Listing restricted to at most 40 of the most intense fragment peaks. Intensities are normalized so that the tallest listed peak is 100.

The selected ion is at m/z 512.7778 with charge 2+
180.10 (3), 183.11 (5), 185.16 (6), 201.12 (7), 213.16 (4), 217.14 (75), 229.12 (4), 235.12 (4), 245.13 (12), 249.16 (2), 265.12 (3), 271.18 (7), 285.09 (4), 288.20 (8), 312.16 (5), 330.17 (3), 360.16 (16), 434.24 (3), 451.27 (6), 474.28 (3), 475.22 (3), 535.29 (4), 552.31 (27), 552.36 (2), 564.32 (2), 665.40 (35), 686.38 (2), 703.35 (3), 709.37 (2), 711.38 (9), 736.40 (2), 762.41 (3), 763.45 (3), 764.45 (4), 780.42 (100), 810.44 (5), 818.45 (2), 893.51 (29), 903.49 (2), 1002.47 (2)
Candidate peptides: {"MLDITYIR": "99%"}
Elemental formula: C46H77N11O13S
Calculated mass: 1023.5423 Da
Precursor error: -1.2 ppm
Explained intensity: 82%
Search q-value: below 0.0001
Protein match: Serine--tRNA ligase (serS, Q8KES6)
Location: 1-8
Protein's organism: Chlorobaculum tepidum
Precursor neutral mass: 1023.541 Da
Order taken from the database: I7-R8
Matched peaks:
288.20	y2+
451.27	y3+
552.31	y4+
665.40	y5+
780.42	y6+
893.51	y7+
245.13	b2+
360.16	b3+
271.18	y2-NH3+
434.24	y3-NH3+
535.29	y4-NH3+
762.41	y6-H2O+
217.14	a2+
201.12	int LD-CO
229.12	int LD
265.12	int TY
312.16	int DIT-H2O
330.17	int DIT

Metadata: Species of origin: Chlorobaculum tepidum TLS. Recorded for this sample: material: whole cell lysate; time: 20 hours post incubation. The proteins underwent trypsin digestion. How were the ions fragmented? By HCD.